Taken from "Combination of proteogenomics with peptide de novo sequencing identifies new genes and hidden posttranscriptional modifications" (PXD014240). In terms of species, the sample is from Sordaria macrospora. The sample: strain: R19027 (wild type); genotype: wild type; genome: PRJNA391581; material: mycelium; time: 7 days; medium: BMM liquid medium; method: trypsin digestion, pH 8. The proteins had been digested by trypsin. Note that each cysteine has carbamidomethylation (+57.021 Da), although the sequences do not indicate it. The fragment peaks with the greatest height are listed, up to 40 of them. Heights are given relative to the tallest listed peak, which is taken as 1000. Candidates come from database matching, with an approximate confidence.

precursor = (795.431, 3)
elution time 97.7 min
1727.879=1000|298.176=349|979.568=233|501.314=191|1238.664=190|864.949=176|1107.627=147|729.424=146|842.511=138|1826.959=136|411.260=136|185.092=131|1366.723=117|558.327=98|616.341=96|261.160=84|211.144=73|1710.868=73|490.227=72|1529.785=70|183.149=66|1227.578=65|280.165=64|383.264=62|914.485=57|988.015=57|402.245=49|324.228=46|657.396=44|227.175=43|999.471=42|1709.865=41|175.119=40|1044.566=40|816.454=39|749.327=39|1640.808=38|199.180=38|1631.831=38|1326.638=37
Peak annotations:
175.12 → y1
402.25 → y3
501.31 → y4
616.34 → y5
729.42 → y6
842.51 → y7
979.57 → y8
1107.63 → y9
1238.66 → y10
1366.72 → y11
1529.79 → y12
1727.88 → y14
1826.96 → y15
185.09 → b2
298.18 → b3
411.26 → b4
558.33 → b5
657.40 → b6
1709.87 → y14-H2O
1710.87 → y14-NH3
280.17 → b3-H2O
383.26 → a4
183.15 → PI-CO internal
199.18 → II-CO internal
211.14 → PI internal
227.18 → II internal
261.16 → IF internal
324.23 → PII internal
490.23 → PTYQ internal
749.33 → PTYQMQ internal
Assignment: SPIIFVPTYQMQHLLDVINR 0.99
PTMs: none
Calculated monoisotopic mass: 2383.2722 Da
Share of listed intensity explained: 87%
Cleavages seen: 16 of 19
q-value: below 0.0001
Protein match: Gfd2/YDR514C-like C-terminal domain-containing protein (SMACR_00163, A0A8S8ZIT2)
Protein's organism: Sordaria macrospora
Measured neutral mass: 2383.271 Da
Residues whose order the peaks leave open: S1-P2, P7-T8, I18-N19